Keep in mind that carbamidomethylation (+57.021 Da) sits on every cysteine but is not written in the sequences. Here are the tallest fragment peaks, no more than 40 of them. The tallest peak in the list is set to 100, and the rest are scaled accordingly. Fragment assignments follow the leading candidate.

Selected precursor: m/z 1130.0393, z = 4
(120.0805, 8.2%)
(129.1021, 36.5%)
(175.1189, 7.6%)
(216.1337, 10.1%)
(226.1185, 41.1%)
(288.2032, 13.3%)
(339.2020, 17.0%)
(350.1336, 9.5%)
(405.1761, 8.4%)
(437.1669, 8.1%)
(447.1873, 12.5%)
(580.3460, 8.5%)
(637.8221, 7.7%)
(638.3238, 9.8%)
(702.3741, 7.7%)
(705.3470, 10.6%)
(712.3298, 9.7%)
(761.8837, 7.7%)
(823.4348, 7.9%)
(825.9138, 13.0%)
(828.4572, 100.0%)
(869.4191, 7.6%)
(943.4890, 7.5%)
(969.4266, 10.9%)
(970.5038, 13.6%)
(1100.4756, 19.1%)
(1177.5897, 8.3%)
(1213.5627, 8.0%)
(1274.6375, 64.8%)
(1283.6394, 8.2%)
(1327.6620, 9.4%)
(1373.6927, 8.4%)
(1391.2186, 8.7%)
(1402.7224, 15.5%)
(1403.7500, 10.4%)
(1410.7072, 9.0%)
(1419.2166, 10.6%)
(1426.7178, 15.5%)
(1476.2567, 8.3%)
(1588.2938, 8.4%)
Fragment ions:
y1: 175.1189
y2: 288.2032
y7: 828.4572
y8: 943.4890
y10: 1177.5897
y11: 1274.6375
y11^2: 637.8221
y12: 1402.7224
b3: 350.1336
b4: 437.1669
b6: 712.3298
b8: 969.4266
b9: 1100.4756
b10: 1213.5627
SK internal: 216.1337
FQE internal: 405.1761
PSFD internal: 447.1873
immonium F: 120.0805
y11^2+i: 638.3238
Proposed peptide: SDFSKFQEMIETTLDMDQVENHEFLVKPSFDPNLSELR at M+1
Estimated probability: 90%
Calculated mass: 4515.1250 Da; Share of listed intensity explained: 56%; Bond coverage: 13 of 37; From protein: DNA mismatch repair protein Msh2 (MSH2, P43246); Protein's organism: Homo sapiens

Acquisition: The sample under study is from Homo sapiens. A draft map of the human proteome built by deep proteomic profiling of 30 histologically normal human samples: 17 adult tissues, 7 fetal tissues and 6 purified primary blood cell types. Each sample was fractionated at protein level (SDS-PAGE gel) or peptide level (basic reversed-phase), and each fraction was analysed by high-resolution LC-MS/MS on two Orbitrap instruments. The sample: clinical group: histologically normal; time: fetal; material: ovary; extract: basic reversed-phase peptide fractionation; method: basic reversed-phase fractionation, LTQ Orbitrap Elite; fraction: 13. The proteins had been digested by trypsin. Precursor fragmentation: HCD.